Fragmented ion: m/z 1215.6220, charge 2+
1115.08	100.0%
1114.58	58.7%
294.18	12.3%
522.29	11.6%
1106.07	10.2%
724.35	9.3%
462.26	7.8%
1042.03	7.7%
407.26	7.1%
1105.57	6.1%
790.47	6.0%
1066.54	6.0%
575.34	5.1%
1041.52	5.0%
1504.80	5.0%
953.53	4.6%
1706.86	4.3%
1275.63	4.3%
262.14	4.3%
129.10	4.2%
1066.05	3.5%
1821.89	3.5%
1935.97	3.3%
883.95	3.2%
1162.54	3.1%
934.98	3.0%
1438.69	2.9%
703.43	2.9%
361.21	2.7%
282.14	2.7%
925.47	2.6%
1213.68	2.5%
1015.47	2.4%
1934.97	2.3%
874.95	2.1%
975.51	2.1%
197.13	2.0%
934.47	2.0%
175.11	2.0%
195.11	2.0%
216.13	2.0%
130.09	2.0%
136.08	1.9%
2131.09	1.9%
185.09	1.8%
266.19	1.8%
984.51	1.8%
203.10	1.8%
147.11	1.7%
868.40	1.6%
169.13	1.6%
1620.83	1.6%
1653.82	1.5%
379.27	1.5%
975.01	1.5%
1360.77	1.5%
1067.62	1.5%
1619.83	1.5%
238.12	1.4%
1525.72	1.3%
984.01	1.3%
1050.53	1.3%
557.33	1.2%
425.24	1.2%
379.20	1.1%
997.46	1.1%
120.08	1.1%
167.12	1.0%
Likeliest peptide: TTPPVLDSDGSFFLYSKLTVDK
Reliability: near certain, 99%
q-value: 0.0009
Neutral mass: 2429.229 Da
Residues the ladder does not order: P4-V5, G10-F12, F13-L14
Peak assignments:
120.08,Imm-F
129.10,y1-H2O
130.09,y1-NH3
136.08,Imm-Y
147.11,y1
167.12,int(PP-CO)
169.13,int(PV-CO)
175.11,a2
185.09,b2-H2O
195.11,int(PP)
197.13,int(PV)
203.10,b2
216.13,int(SK)
262.14,y2
282.14,b3-H2O
294.18,int(PPV)
361.21,y3
379.20,b4-H2O
407.26,int(PPVL)
425.24,int(PVLD)
462.26,y4
522.29,int(PPVLD)
557.33,y5-H2O
575.34,y5
703.43,y6
790.47,y7
953.53,y8
1066.05,y19^2
1066.54,y19^2 M+1
1105.57,y20-H2O^2
1106.07,y20-NH3^2
1114.58,y20^2
1115.08,y20^2 M+1
1213.68,y10
1504.80,y13
1619.83,y14
1620.83,y14 M+1
1706.86,y15
1821.89,y16
1934.97,y17
1935.97,y17 M+1
2131.09,y19

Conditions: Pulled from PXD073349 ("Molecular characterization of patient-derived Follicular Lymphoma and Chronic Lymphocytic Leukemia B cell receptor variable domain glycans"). The sample is from Homo sapiens. Experimental condition: material: B cell receptor immunoglobulin (gel band); isotype: IgG. The digestion used trypsin. Data were collected on Orbitrap Exploris 480.